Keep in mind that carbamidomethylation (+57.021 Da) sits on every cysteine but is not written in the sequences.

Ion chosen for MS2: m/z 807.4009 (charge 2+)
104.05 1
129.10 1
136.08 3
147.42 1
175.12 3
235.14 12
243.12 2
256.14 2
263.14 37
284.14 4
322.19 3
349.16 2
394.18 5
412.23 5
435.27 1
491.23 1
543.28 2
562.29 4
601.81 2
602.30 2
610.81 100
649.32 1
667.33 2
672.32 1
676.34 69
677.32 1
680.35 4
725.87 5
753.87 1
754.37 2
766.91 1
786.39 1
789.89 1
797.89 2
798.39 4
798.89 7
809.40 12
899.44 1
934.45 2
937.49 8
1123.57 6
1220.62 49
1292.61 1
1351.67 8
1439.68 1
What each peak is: 104.05: imm(M), 136.08: imm(Y), 175.12: y1, 235.14: a2, 256.14: int PW-CO, 263.14: b2, 284.14: int PW, 322.19: y2, 394.18: b3, 412.23: int PWK, 435.27: y3, 491.23: b4, 543.28: int MPWK, 562.29: y8^2, 601.81: y9-H2O^2, 602.30: y9-NH3^2, 610.81: y9^2, 649.32: a5, 667.33: y10-H2O^2, 676.34: y10^2, 677.32: b5, 680.35: y5, 725.87: y11^2, 798.39: p-H2O^2, 798.89: p-NH3^2, 809.40: y6, 934.45: b7, 937.49: y7, 1123.57: y8, 1220.62: y9, 1292.61: b10, 1351.67: y10, 1439.68: b11
Proposed peptide: YVMPWKENMIFR, confident, 99%
PTMs: none; Theoretical neutral mass: 1612.7894 Da; Precursor error: -1.3 ppm; Matched intensity: 95%; Backbone bonds with an ion: 10 of 11

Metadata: Recorded for this sample: run type: standard. Method used for fragmentation: HCD. The sample consists of synthetic peptides.